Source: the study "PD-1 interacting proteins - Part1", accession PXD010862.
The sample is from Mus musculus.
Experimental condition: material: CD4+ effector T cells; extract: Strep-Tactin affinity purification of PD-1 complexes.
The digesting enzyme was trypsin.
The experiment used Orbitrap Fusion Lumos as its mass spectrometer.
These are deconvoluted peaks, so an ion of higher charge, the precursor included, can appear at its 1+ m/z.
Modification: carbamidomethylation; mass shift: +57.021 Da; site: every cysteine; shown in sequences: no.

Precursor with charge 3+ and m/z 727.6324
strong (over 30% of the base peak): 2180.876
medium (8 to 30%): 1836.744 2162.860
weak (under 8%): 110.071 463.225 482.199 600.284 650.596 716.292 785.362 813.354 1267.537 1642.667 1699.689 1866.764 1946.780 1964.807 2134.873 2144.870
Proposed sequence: unknown
Neutral mass: 2179.875 Da